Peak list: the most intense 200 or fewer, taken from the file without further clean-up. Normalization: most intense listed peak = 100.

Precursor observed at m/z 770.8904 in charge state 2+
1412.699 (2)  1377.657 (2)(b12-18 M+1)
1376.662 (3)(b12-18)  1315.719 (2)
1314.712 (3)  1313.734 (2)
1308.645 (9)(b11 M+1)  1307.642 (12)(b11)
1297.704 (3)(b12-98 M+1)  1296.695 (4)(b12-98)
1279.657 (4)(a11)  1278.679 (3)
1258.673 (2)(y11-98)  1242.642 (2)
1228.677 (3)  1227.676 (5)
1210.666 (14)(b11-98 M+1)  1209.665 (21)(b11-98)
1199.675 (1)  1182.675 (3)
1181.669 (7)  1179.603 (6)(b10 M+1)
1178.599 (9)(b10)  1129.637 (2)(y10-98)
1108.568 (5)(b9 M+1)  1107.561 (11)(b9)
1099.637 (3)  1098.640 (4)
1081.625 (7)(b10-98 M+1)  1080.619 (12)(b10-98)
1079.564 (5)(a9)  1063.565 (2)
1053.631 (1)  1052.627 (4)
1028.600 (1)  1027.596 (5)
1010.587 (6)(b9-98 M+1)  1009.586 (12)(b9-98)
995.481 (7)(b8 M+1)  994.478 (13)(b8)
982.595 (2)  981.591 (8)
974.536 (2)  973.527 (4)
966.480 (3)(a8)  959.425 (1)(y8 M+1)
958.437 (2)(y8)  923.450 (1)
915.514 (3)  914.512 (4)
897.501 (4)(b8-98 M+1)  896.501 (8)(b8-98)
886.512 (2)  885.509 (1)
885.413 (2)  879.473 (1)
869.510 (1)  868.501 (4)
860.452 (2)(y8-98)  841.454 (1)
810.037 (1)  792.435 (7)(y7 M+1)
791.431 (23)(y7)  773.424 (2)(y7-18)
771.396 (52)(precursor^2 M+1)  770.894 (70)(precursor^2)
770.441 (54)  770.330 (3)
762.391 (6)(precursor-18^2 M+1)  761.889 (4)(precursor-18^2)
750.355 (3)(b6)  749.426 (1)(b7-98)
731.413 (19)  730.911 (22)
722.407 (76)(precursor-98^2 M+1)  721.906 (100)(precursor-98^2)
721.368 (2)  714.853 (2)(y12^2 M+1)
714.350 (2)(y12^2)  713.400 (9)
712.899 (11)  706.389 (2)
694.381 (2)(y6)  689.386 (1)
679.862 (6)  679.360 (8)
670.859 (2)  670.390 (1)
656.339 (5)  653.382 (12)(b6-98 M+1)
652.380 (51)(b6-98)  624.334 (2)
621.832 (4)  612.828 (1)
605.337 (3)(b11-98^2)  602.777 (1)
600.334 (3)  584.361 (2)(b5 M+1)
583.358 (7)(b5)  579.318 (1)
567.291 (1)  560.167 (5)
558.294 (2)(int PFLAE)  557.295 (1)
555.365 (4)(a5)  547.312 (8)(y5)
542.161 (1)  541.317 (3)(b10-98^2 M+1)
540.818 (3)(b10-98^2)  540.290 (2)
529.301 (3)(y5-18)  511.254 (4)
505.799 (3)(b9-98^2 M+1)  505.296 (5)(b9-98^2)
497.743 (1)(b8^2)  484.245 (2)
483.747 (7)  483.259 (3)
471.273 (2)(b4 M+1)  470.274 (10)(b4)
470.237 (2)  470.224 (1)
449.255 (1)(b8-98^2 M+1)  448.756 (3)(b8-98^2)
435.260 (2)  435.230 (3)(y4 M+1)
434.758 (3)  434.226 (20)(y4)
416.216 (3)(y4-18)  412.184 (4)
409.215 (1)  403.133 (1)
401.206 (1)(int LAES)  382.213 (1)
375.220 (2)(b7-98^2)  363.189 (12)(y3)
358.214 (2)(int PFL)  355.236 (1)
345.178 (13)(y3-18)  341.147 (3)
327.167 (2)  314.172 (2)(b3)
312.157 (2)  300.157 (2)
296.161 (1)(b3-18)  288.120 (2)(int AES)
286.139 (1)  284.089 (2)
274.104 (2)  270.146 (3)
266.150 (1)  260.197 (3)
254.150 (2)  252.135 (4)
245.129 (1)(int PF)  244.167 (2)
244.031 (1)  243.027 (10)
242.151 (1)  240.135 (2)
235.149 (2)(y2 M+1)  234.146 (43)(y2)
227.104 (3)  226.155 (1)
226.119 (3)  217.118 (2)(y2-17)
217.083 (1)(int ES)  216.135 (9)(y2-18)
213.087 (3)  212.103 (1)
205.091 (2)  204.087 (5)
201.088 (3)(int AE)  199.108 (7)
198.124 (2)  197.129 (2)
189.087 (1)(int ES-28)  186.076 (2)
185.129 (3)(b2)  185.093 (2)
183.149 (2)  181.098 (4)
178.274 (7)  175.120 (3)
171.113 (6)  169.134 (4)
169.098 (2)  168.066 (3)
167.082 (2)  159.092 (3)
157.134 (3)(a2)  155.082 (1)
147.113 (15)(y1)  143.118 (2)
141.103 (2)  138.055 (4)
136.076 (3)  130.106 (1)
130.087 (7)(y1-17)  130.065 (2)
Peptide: LAERLS(ph)PFLAESK
Confidence in the match: 99%
Formula: C66H110N17O23P
Neutral mass: 1539.766 Da

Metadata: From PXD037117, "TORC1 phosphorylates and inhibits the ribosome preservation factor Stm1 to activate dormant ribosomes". Species listed for the study: Saccharomyces cerevisiae and Homo sapiens. Recorded for this sample: extract: phosphopeptides (Fe(III)-IMAC enrichment). Acquisition instrument: Orbitrap Fusion Lumos.